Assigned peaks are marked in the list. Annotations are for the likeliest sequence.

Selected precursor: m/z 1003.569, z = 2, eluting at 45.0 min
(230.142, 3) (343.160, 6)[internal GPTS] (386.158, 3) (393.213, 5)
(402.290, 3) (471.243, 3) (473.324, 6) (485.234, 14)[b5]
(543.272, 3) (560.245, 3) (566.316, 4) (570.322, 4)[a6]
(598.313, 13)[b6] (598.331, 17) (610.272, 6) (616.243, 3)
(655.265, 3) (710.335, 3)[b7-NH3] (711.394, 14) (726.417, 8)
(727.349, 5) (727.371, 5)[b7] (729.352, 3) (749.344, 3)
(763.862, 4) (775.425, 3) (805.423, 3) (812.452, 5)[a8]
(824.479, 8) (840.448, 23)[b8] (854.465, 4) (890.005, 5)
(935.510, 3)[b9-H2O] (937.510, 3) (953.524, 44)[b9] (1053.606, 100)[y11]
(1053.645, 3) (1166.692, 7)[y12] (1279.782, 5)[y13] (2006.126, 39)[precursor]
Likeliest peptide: VEAGQIELLPGPTSAAALLR - fairly confident, 90%
PTMs: none; Formula: C89H152N24O28; Monoisotopic mass: 2005.1208 Da; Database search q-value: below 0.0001; Protein match: histidine kinase (CCNA_02715, A0A0H3CBC1); Location: 382-401; Taxon: Caulobacter vibrioides

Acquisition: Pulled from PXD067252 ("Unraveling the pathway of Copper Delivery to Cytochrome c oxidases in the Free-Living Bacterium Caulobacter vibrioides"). In terms of species, the sample is from Caulobacter vibrioides NA1000. Conditions of this sample: strain: NA1000; material: whole cells. For digestion, trypsin was used. Instrument = timsTOF Pro.